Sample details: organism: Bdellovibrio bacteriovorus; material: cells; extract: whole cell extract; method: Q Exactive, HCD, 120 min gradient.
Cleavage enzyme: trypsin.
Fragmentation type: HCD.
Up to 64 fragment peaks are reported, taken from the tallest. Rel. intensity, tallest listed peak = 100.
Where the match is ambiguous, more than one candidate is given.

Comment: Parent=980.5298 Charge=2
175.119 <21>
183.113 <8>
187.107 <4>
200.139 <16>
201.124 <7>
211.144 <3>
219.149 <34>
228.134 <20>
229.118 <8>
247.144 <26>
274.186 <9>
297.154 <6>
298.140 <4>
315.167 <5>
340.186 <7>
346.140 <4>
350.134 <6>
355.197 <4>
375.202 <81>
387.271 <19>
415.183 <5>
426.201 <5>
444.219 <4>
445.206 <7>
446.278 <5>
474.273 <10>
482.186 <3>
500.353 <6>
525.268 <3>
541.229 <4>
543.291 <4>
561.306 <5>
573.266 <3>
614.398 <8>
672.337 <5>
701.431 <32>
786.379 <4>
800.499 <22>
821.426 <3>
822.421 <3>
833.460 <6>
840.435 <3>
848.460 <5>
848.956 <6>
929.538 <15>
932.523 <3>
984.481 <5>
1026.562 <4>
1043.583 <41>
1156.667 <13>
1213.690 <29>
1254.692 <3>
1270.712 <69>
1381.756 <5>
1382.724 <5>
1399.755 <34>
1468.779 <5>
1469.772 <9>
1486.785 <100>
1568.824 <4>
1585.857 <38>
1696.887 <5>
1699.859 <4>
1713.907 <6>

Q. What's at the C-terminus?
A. Arginine, i.e. R.

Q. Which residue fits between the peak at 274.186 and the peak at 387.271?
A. Observed difference: 113.085. Matching residue: leucine or isoleucine (L/I). Residue mass: 113.084.

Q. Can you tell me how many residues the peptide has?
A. Number of residues: 18.

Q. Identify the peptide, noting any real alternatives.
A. FVQVSEGGLNEVSNILVR
Probability correct: 99%

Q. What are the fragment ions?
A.
| m/z | ion |
|---|---|
| 175.119 | y1 |
| 187.107 | int(VS) |
| 200.139 | int(VQ-CO) |
| 201.124 | int(EV-CO) |
| 219.149 | a2 |
| 228.134 | int(VQ) |
| 229.118 | int(EV) |
| 247.144 | b2 |
| 274.186 | y2 |
| 297.154 | int(QVS-H2O) |
| 315.167 | int(QVS) |
| 375.202 | b3 |
| 387.271 | y3 |
| 446.278 | a4 |
| 474.273 | b4 |
| 500.353 | y4 |
| 543.291 | b5-H2O |
| 561.306 | b5 |
| 614.398 | y5 |
| 672.337 | b6-H2O |
| 701.431 | y6 |
| 786.379 | b8-H2O |
| 800.499 | y7 |
| 848.460 | y16-H2O²⁺ |
| 848.956 | y16-H2O²⁺ iso1 |
| 929.538 | y8 |
| 1026.562 | y9-NH3 |
| 1043.583 | y9 |
| 1156.667 | y10 |
| 1213.690 | y11 |
| 1270.712 | y12 |
| 1382.724 | y13-NH3 |
| 1399.755 | y13 |
| 1468.779 | y14-H2O |
| 1486.785 | y14 |
| 1568.824 | y15-NH3 |
| 1585.857 | y15 |
| 1696.887 | y16-NH3 |
| 1713.907 | y16 |

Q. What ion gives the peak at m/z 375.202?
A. It is b3 at m/z 375.202: the first 3 residues (FVQ), charge 1+.

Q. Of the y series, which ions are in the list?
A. y1, y2, y3, y4, y5, y6, y7, y8, y9, y10, y11, y12, y13, y14, y15 and y16.

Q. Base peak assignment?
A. m/z 1486.785 is y14: the last 14 residues (SEGGLNEVSNILVR), charge 1+.

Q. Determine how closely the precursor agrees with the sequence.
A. Calculation gives m/z 980.5285, hence an error of +1.3 ppm.